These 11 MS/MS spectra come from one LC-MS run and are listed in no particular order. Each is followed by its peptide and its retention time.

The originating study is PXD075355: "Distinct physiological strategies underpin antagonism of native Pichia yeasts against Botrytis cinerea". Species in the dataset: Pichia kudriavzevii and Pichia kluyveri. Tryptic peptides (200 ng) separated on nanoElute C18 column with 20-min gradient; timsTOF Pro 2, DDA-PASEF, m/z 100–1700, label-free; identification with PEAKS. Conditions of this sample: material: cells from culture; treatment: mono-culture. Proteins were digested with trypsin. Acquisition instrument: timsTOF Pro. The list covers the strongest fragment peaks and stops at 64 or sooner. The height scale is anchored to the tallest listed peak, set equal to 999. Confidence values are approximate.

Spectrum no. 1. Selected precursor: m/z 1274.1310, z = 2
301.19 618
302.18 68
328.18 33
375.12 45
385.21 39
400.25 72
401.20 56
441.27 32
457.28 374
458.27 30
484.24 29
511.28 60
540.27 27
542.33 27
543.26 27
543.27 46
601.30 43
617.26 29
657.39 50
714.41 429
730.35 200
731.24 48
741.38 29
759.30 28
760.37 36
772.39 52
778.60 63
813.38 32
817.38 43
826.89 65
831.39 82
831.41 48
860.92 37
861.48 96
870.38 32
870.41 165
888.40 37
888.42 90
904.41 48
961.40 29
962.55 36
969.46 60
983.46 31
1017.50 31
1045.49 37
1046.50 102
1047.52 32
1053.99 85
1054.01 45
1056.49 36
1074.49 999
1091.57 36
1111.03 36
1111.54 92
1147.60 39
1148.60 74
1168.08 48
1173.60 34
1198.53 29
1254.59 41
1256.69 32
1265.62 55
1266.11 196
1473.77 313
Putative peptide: DVLIC[Carbamidomethyl]ETGWPTQGQTFGSLGVPGK [near certain, 99%]
Peaks accounted for:
- y(3), 301.19
- y(4), 400.25
- b(4), 441.27
- y(5), 457.28
- b(5), 601.30
- y(7), 657.39
- y(8), 714.41
- b(6), 730.35
- b(7)-H2O, 813.38
- b(7), 831.39
- y(9), 861.48
- b(8)-H2O, 870.41
- b(8), 888.42
- y(20)-NH3 2+, 1045.49
- a(9), 1046.50
- y(20) 2+, 1053.99
- b(9)-H2O, 1056.49
- b(9), 1074.49
- y(12), 1147.60
- b(11)-H2O, 1254.59
- prec-NH3 2+, 1265.62
- y(15), 1473.77
RT: 26.0 min

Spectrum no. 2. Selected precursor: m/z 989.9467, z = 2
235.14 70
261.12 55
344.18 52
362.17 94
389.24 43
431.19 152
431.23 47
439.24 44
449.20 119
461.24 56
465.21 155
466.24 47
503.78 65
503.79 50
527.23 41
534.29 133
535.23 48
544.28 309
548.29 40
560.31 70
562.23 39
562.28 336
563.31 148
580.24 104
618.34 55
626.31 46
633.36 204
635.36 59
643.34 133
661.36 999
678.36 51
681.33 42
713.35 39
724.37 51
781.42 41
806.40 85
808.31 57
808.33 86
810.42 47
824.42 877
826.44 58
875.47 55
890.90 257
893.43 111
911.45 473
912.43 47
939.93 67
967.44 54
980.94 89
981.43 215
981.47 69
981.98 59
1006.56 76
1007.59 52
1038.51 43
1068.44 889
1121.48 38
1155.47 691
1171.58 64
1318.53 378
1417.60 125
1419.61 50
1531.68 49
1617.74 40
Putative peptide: TPYSLVYSPYNNDGTC[Carbamidomethyl]K [near certain, 99%]
Peaks accounted for:
- b(3), 362.17
- b(4)-H2O, 431.19
- b(4), 449.20
- int. PYSL, 461.24
- y(4), 465.21
- a(5), 534.29
- b(5)-H2O, 544.28
- int. PYSLV, 560.31
- y(5)-H2O, 562.23
- b(5), 562.28
- y(5), 580.24
- a(6), 633.36
- b(6)-H2O, 643.34
- b(6), 661.36
- b(7)-H2O, 806.40
- y(7), 808.33
- b(7), 824.42
- y(15) 2+, 890.90
- b(8)-H2O, 893.43
- b(8), 911.45
- prec-H2O 2+, 980.94
- prec-NH3 2+, 981.43
- y(9), 1068.44
- y(10), 1155.47
- b(10), 1171.58
- y(11), 1318.53
- y(12), 1417.60
- y(14), 1617.74
RT: 19.2 min

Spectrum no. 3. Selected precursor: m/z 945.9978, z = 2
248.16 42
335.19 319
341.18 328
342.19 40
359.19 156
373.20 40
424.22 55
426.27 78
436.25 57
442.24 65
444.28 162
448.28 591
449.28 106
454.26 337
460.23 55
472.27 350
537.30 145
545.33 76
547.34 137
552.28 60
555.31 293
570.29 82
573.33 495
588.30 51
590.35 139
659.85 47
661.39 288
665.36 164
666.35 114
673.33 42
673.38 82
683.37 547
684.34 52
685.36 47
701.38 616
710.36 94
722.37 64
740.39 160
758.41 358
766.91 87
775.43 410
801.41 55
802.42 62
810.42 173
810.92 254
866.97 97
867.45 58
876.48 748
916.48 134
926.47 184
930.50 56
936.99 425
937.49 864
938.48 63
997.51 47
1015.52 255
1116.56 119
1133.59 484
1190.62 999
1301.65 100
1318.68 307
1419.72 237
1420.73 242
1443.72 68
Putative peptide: TGLSLTQGWATNNVLSTK [near certain, 99%]
Peaks accounted for:
- y(2), 248.16
- y(3), 335.19
- b(4)-H2O, 341.18
- b(4), 359.19
- a(5), 444.28
- y(4), 448.28
- b(5)-H2O, 454.26
- b(5), 472.27
- a(6), 545.33
- y(5), 547.34
- b(6)-H2O, 555.31
- b(6), 573.33
- y(12) 2+, 659.85
- y(6), 661.39
- a(7), 673.38
- b(7)-H2O, 683.37
- b(7)-NH3, 684.34
- b(7), 701.38
- y(13) 2+, 710.36
- b(8)-H2O, 740.39
- b(8), 758.41
- y(14) 2+, 766.91
- y(7), 775.43
- y(15)-H2O 2+, 801.41
- y(15) 2+, 810.42
- y(15) 2+ isotope, 810.92
- y(16) 2+, 866.97
- y(8), 876.48
- b(9)-H2O, 926.47
- y(9)-NH3, 930.50
- prec-H2O 2+, 936.99
- prec-NH3 2+, 937.49
- b(10)-H2O, 997.51
- b(10), 1015.52
- b(11), 1116.56
- y(10), 1133.59
- y(11), 1190.62
- y(12)-NH3, 1301.65
- y(12), 1318.68
- y(13), 1419.72
- y(13) isotope, 1420.73
- b(14), 1443.72
RT: 23.6 min

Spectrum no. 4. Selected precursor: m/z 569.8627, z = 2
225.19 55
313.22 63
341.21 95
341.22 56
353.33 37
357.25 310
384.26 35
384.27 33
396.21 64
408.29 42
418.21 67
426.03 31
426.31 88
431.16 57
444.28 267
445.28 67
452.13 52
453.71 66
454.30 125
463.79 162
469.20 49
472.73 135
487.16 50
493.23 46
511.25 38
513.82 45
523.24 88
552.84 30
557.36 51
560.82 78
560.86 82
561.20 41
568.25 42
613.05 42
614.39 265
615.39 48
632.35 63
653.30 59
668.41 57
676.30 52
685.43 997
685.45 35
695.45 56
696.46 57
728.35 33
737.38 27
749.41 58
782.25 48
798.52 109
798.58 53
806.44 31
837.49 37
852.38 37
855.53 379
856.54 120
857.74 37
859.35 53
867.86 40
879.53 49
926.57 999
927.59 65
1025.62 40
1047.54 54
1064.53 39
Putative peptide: IVAVAQSIPLK [very likely, 95%]
Peaks accounted for:
- y(3), 357.25
- a(5), 426.31
- b(5), 454.30
- y(9) 2+, 463.79
- y(5), 557.36
- prec-H2O 2+, 560.86
- y(6), 685.43
- y(8), 855.53
- b(9), 879.53
- y(9), 926.57
- y(10), 1025.62
RT: 22.5 min

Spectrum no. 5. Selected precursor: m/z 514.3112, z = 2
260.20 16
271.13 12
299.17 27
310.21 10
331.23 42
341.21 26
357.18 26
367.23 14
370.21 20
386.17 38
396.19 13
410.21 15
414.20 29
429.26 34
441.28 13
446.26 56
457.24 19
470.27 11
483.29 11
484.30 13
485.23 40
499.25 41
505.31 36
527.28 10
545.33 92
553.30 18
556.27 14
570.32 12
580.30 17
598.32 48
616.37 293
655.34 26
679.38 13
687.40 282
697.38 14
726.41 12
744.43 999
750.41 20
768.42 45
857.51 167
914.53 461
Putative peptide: LGLGAAVDALK [near certain, 99%]
Peaks accounted for:
- y(2), 260.20
- y(3), 331.23
- int. AAVD, 357.18
- y(9) 2+, 429.26
- y(4), 446.26
- b(6), 483.29
- prec-H2O 2+, 505.31
- y(5), 545.33
- y(6), 616.37
- b(8)-H2O, 679.38
- y(7), 687.40
- b(8), 697.38
- y(8)-H2O, 726.41
- y(8), 744.43
- b(9)-H2O, 750.41
- b(9), 768.42
- y(9), 857.51
- y(10), 914.53
RT: 21.1 min

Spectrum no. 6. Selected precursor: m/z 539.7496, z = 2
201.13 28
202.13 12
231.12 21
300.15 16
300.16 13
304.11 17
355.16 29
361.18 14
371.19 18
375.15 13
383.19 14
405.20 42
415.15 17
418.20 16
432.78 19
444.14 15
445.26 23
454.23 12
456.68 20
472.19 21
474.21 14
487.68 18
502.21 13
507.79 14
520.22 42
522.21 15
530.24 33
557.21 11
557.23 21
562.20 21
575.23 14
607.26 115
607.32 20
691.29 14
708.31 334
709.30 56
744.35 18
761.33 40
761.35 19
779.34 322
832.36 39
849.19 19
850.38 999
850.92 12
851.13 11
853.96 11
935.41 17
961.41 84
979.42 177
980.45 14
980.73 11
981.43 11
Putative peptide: VEAATSDEEK [near certain, 99%]
Peaks accounted for:
- b(3), 300.16
- b(4), 371.19
- int. ATSD, 375.15
- y(3), 405.20
- b(5)-H2O, 454.23
- y(4)-H2O, 502.21
- y(4), 520.22
- y(5), 607.26
- y(6), 708.31
- y(7)-H2O, 761.33
- y(7), 779.34
- y(8)-H2O, 832.36
- y(8), 850.38
- y(9)-H2O, 961.41
- y(9), 979.42
RT: 6.2 min

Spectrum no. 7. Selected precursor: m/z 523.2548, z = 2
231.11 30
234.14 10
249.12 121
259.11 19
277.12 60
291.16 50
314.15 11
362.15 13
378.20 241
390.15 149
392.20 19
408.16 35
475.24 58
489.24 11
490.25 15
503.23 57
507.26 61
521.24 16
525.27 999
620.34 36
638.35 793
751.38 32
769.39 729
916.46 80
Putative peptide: EFMIFSGSK [near certain, 99%]
Peaks accounted for:
- y(2), 234.14
- a(2), 249.12
- b(2)-H2O, 259.11
- b(2), 277.12
- y(3), 291.16
- y(4), 378.20
- b(3)-H2O, 390.15
- int. FMI, 392.20
- b(3), 408.16
- b(4)-H2O, 503.23
- y(5)-H2O, 507.26
- b(4), 521.24
- y(5), 525.27
- y(6)-H2O, 620.34
- y(6), 638.35
- y(7)-H2O, 751.38
- y(7), 769.39
- y(8), 916.46
RT: 21.4 min

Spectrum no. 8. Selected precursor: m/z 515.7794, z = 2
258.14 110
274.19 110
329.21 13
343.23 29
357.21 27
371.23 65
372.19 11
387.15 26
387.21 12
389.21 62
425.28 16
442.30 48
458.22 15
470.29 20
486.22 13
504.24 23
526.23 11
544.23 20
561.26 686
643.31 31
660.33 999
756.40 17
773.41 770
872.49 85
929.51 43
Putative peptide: TGVIVGDDVR [near certain, 99%]
Peaks accounted for:
- b(3), 258.14
- y(2), 274.19
- a(4), 343.23
- b(4), 371.23
- int. VGDD, 387.15
- y(7) 2+, 387.21
- y(3), 389.21
- a(5), 442.30
- b(5), 470.29
- y(4)-H2O, 486.22
- y(4), 504.24
- y(5)-NH3, 544.23
- y(5), 561.26
- y(6)-NH3, 643.31
- y(6), 660.33
- y(7)-NH3, 756.40
- y(7), 773.41
- y(8), 872.49
- y(9), 929.51
RT: 14.4 min

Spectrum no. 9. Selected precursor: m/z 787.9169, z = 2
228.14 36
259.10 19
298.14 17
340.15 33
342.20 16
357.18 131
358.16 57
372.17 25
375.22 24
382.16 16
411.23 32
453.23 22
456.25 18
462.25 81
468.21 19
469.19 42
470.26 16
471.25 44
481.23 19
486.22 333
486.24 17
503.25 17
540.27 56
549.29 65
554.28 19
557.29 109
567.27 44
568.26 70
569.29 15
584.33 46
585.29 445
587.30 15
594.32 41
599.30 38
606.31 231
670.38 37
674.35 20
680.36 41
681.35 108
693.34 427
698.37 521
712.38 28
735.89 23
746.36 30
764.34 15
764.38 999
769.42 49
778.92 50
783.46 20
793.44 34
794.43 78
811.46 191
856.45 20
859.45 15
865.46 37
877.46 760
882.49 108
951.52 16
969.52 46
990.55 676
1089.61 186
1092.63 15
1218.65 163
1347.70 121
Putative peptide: NLEEVLIASGSSLDK [near certain, 99%]
Peaks accounted for:
- b(2), 228.14
- b(3)-NH3, 340.15
- int. EVL, 342.20
- b(3), 357.18
- int. EEV, 358.16
- y(3), 375.22
- y(4), 462.25
- b(4)-H2O, 468.21
- b(4)-NH3, 469.19
- int. LEEV, 471.25
- b(4), 486.22
- y(5), 549.29
- a(5), 557.29
- b(5)-H2O, 567.27
- b(5)-NH3, 568.26
- b(5), 585.29
- y(6), 606.31
- y(13) 2+, 674.35
- b(6)-H2O, 680.36
- b(6)-NH3, 681.35
- y(7), 693.34
- b(6), 698.37
- y(8)-H2O, 746.36
- y(8), 764.38
- prec-H2O 2+, 778.92
- a(7), 783.46
- b(7)-NH3, 794.43
- b(7), 811.46
- y(9)-H2O, 859.45
- b(8)-NH3, 865.46
- y(9), 877.46
- b(8), 882.49
- b(9)-H2O, 951.52
- b(9), 969.52
- y(10), 990.55
- y(11), 1089.61
- y(12), 1218.65
- y(13), 1347.70
RT: 24.0 min

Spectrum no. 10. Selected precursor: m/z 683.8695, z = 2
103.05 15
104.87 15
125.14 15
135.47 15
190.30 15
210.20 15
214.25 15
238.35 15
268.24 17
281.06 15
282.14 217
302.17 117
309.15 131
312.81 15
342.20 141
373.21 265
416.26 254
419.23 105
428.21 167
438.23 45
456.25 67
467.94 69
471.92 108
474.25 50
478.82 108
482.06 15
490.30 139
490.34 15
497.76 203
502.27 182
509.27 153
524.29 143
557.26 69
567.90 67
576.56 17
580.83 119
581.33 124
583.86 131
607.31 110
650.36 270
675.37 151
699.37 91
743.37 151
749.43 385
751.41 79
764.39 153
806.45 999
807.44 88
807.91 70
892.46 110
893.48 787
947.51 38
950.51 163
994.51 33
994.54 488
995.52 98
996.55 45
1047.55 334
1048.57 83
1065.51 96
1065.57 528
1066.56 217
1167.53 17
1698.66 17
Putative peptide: STIATSGVYALAGR [near certain, 99%]
Peaks accounted for:
- b(3), 302.17
- b(4), 373.21
- y(4), 416.26
- int. YALA, 419.23
- b(5)-H2O, 456.25
- b(5), 474.25
- y(10) 2+, 497.76
- y(11)-H2O 2+, 524.29
- y(12)-H2O 2+, 580.83
- y(12)-H2O 2+ isotope, 581.33
- y(6), 650.36
- prec-NH3 2+, 675.37
- b(8)-H2O, 699.37
- y(7), 749.43
- y(8), 806.45
- y(9), 893.48
- y(10), 994.54
- y(11)-H2O, 1047.55
- y(11), 1065.57
RT: 19.1 min

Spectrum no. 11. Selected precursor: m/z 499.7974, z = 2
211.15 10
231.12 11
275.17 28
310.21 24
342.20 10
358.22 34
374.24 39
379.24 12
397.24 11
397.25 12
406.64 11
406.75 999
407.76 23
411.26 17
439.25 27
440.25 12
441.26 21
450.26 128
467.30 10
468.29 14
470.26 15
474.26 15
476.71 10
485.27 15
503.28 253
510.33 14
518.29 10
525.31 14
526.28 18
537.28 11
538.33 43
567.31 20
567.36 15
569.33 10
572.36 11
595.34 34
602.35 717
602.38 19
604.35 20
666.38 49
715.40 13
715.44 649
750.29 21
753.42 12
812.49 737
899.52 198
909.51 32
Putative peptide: VSPLVEVGAK [near certain, 99%]
Peaks accounted for:
- y(3), 275.17
- int. PLV, 310.21
- int. LVE, 342.20
- y(7) 2+, 358.22
- y(4), 374.24
- b(4)-H2O, 379.24
- b(4), 397.25
- y(8) 2+, 406.75
- int. PLVE, 439.25
- y(9)-H2O 2+, 441.26
- y(9) 2+, 450.26
- y(5)-H2O, 485.27
- y(5), 503.28
- int. PLVEVG, 595.34
- y(6), 602.35
- y(7), 715.44
- y(8), 812.49
- y(9), 899.52
RT: 16.9 min